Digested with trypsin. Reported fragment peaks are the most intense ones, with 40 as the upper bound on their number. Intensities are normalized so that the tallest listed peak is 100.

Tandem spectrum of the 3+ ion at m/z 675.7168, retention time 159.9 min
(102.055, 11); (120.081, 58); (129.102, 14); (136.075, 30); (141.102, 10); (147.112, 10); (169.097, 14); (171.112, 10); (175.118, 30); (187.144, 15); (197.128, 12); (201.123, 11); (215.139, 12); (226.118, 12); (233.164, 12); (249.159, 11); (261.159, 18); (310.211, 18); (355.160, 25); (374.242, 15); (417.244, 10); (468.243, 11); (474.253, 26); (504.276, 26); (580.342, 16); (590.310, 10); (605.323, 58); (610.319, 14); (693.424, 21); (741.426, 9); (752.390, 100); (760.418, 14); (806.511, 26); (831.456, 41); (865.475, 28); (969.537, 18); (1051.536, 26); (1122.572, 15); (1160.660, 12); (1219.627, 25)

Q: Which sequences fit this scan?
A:
* LGVNPVLLPAGEIFTSLER [fairly high]

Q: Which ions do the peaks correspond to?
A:
175.12	y1
417.24	y3
504.28	y4
605.32	y5
752.39	y6
865.48	y7
1051.54	y9
1122.57	y10
1219.63	y11
610.32	y11++
171.11	b2
580.34	b6
693.42	b7
806.51	b8
1160.66	b12
141.10	int. PA-CO
169.10	int. PA
197.13	int. PV
201.12	int. SL
226.12	int. PAG
233.16	int. IF-CO
261.16	int. IF
310.21	int. PVL
355.16	int. PAGE
468.24	int. PAGEI
102.06	imm. E
120.08	imm. F